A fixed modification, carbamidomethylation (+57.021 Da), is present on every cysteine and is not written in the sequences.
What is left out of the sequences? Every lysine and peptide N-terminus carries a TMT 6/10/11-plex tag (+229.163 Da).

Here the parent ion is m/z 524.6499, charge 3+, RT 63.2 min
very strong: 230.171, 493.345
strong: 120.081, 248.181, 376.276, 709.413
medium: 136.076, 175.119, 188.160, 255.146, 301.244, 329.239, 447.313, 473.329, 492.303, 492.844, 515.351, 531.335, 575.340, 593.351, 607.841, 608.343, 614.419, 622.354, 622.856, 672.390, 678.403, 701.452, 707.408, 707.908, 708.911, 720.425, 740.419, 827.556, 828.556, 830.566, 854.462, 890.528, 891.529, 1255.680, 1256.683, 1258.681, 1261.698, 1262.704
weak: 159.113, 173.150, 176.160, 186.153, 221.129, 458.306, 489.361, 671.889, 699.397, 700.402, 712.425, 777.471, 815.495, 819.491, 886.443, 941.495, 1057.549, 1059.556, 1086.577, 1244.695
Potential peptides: {"VYTFNSVRK": "99%"}
PTMs: only the fixed ones
Chemical formula: C67[13C]8H120N16[15N]2O18
Calculated monoisotopic mass: 1570.9237 Da
Error: +2.6 ppm
Matched intensity: 44%
Cleavages seen: 7 of 8
Observed mass: 1570.928 Da
Identified fragments:
* 120.081 = Imm-F
* 136.076 = Imm-Y
* 230.171 = tag ion
* 301.244 = a1
* 329.239 = b1
* 376.276 = y1
* 492.303 = b2
* 515.351 = y2-NH3
* 575.340 = b3-H2O
* 593.351 = b3
* 614.419 = y3-NH3
* 622.354 = y8^2+
* 622.856 = y8^2+ M+1
* 701.452 = y4-NH3
* 712.425 = a4
* 740.419 = b4
* 815.495 = y5-NH3
* 854.462 = b5
* 941.495 = b6

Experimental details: Species sampled: Mus musculus. Sample details: material: spinal cord, Triton X-100 insoluble fraction; extract: 0.5% Triton X-100 insoluble fraction. Enzyme: trypsin. Instrument: Orbitrap Fusion Lumos.